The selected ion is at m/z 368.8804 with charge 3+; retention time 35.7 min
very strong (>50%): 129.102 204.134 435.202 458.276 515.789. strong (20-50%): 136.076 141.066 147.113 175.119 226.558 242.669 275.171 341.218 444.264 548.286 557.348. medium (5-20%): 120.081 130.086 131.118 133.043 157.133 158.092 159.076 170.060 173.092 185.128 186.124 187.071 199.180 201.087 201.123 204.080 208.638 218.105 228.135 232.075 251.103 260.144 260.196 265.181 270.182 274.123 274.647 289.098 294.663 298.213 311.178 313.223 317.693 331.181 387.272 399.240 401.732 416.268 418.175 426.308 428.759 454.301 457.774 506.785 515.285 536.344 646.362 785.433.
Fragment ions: 435.202 (y4+) | 129.102 (y1-H2O+) | 204.134 (y2+) | 275.171 (y3+) | 548.286 (y5+) | 444.264 (b4+) | 147.113 (y1+) | 557.348 (b5+) | 133.043 (immonium C(cam)) | 130.086 (y1-NH3+) | 260.144 (b2+) | 186.124 (y2-H2O+) | 331.181 (b3+) | 289.098 (internal C(cam)AG) | 426.308 (internal KAII) | 313.223 (internal KAI) | 416.268 (a4+) | 418.175 (y4-NH3+) | 218.105 (y4++) | 274.647 (y5++) | 298.213 (internal AII)
Putative peptide: MKAIILC(cam)AGK 99%
Error: -0.1 ppm | Share of listed intensity explained: 44% | Cleavages seen: 8 of 9 | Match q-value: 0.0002 | Species: Fervidobacterium pennivorans | Measured neutral mass: 1103.619 Da | Order not shown by the fragments: M1-K2

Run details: The sample comes from Fervidobacterium pennivorans DSM 9078. The sample: strain: DSM 9078; genome: CP003260. The enzyme used for digestion was trypsin. The instrument was Orbitrap Exploris 480.